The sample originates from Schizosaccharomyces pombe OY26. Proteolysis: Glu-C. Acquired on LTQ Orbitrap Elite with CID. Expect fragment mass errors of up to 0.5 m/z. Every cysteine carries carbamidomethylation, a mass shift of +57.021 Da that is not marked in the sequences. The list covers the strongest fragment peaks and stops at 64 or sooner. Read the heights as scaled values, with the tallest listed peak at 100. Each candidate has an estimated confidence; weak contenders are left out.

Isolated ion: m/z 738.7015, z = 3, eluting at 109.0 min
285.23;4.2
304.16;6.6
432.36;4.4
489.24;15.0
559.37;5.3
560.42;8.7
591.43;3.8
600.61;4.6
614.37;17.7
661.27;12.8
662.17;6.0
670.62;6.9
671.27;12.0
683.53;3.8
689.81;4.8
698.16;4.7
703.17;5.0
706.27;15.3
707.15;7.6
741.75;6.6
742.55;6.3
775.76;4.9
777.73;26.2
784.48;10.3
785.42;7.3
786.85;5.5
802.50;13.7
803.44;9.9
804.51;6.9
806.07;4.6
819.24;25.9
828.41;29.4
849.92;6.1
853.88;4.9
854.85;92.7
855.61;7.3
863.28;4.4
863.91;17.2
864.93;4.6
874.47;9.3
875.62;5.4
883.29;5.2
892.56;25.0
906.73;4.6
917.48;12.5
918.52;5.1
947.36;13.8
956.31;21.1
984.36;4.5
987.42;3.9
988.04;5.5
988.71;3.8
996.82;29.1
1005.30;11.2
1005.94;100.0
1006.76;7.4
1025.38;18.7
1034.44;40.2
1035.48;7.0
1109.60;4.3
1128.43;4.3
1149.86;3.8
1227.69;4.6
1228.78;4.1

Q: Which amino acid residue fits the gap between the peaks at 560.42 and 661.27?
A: The gap equals 100.85 and corresponds to threonine (T), which has a residue mass of 101.05.

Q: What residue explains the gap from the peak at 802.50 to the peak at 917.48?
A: Measured gap 114.98 versus residue mass 115.03: a match to aspartate (D).

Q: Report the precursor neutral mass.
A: The value is 2213.083 Da, the product of (m/z − 1.00728) and 3.

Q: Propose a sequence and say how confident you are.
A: ITDSAAGSVDPNVLAAATAGQVGE (0.99)

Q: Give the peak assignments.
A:
ion	m/z
y3	304.16
y4	432.36
y5	489.24
b6	559.37
y6	560.42
b13++	614.37
y7	661.27
y7 isotope	662.17
b14++	671.27
b15++	706.27
b17++	777.73
b9-H2O	784.48
b9	802.50
y9	803.44
b18-H2O++	819.24
y10	874.47
y10 isotope	875.62
b10	917.48
b10 isotope	918.52
b21++	956.31
b22-H2O++	996.82
b22++	1005.94
b23++	1034.44
b12	1128.43
b13	1227.69
b13 isotope	1228.78